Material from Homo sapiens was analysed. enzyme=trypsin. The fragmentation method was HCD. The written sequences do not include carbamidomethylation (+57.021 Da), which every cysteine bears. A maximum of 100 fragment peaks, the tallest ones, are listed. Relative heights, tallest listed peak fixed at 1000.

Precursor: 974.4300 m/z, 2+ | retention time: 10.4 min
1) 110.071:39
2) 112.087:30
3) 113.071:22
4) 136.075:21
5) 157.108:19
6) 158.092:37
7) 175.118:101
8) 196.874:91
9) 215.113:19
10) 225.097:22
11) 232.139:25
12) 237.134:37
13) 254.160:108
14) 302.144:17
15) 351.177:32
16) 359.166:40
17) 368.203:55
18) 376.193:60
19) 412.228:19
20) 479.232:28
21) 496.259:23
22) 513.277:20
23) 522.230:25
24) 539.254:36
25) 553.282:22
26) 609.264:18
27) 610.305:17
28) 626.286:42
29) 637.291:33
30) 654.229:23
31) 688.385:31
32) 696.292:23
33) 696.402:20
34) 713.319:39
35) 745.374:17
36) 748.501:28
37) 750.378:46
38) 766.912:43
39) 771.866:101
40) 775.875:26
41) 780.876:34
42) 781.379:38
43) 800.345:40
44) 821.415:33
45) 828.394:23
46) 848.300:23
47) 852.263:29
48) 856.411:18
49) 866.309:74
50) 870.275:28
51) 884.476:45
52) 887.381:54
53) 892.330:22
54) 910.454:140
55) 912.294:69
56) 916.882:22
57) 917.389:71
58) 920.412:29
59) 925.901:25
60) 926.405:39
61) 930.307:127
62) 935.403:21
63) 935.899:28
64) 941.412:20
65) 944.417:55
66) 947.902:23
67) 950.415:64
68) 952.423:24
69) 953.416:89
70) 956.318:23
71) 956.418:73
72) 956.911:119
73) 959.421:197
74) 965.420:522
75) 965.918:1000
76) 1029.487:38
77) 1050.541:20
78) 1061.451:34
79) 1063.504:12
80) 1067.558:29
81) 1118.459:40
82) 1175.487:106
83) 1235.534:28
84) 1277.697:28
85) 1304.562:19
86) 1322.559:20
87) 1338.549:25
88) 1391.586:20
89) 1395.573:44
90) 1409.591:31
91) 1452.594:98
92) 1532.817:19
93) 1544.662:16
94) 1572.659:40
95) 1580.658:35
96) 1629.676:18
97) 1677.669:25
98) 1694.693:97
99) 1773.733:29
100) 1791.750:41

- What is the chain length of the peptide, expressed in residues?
  20 amino acid residues.

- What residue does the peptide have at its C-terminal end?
  Residue: arginine (R).

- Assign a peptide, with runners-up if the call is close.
  PRNQGGYGGSSSSSSYGSGR, high, 99%

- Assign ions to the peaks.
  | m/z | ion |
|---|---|
| 175.118 | y_1 +R |
| 232.139 | y_2 +G |
| 376.193 | y_4 +GS |
| 539.254 | y_5 +Y |
| 626.286 | y_6 +S |
| 713.319 | y_7 +S |
| 800.345 | y_8 +S |
| 887.381 | y_9 +S |
| 1061.451 | y_11 +SS |
| 1118.459 | y_12 +G |
| 1175.487 | y_13 +G |
| 1338.549 | y_14 +Y |
| 1395.573 | y_15 +G |
| 1452.594 | y_16 +G |
| 1580.658 | y_17 +Q |
| 1694.693 | y_18 +N |
| 925.901 | y_19 2+ +R |
| 254.160 | b_2 +PR |
| 368.203 | b_3 +N |
| 496.259 | b_4 +Q |
| 553.282 | b_5 +G |
| 610.305 | b_6 +G |
| 1235.534 | b_13 |
| 1322.559 | b_14 +S |
| 1409.591 | b_15 +S |
| 1572.659 | b_16 +Y |
| 1629.676 | b_17 +G |
| 1773.733 | b_19 +SG |
| 157.108 | y_1-H2O |
| 158.092 | y_1-NH3 |
| 215.113 | y_2-NH3 |
| 302.144 | y_3-NH3 |
| 359.166 | y_4-NH3 |
| 522.230 | y_5-NH3 |
| 609.264 | y_6-NH3 |
| 696.292 | y_7-NH3 |
| 1677.669 | y_18-NH3 |
| 917.389 | y_19-NH3 2+ |
| 237.134 | b_2-NH3 |
| 351.177 | b_3-NH3 |
| 479.232 | b_4-NH3 |
| 1304.562 | b_14-H2O |
| 1391.586 | b_15-H2O |
| 1544.662 | a_16 |
| 965.420 | parent-H2O 2+ |
| 965.918 | parent-NH3 2+ |
| 112.087 | immonium R-NH3 |
| 136.075 | immonium Y |
| 926.405 | y_19 2+ iso1 |

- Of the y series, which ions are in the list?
  y1, y2, y4, y5, y6, y7, y8, y9, y11, y12, y13, y14, y15, y16, y17, y18 and y19.

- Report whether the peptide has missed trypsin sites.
  1, C-terminal to R2.

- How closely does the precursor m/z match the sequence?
  Taking 974.4306 as the calculated m/z, the error equals -0.6 ppm.